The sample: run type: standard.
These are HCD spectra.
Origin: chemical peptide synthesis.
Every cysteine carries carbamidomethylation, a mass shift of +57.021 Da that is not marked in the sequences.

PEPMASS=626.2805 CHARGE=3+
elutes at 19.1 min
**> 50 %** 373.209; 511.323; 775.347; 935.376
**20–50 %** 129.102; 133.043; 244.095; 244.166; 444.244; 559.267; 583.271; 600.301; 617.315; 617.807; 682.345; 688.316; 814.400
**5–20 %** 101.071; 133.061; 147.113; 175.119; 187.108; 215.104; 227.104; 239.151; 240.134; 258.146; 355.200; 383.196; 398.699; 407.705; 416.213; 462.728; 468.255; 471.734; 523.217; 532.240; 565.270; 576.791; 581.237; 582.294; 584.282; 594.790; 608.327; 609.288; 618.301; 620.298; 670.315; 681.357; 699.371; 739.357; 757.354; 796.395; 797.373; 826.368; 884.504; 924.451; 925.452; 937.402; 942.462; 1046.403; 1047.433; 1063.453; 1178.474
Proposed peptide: QKDIDVDQCSEDAPEK
Reliability: confident, 99%
Modified residues: only the fixed ones
Chemical formula: C75H121N21O33S
Mass error: +2.1 ppm
Cleavages seen: 10 of 15
Measured neutral mass: 1875.820 Da
What each peak is:
a1	101.07
y1-H2O	129.10
immonium C(cam)	133.04
y1	147.11
y3^2+	187.11
int. DV	215.10
int. PE	227.10
b2-H2O	239.15
b2-NH3	240.13
int. DQ	244.10
y2-H2O	258.15
y3-H2O	355.20
y3	373.21
b7-H2O^2+	398.70
b7^2+	407.71
y4	444.24
b8-H2O^2+	462.73
b8^2+	471.73
y9-H2O^2+	523.22
y5	559.27
b5-H2O	582.29
b5-NH3	583.27
b5	600.30
y6-H2O	670.32
b6-H2O	681.36
b6-NH3	682.35
y6	688.32
b6	699.37
y7	775.35
b7-H2O	796.40
b7-NH3	797.37
b7	814.40
b8-H2O	924.45
y8	935.38
b8	942.46
y9-NH3	1046.40
y9	1063.45
y10	1178.47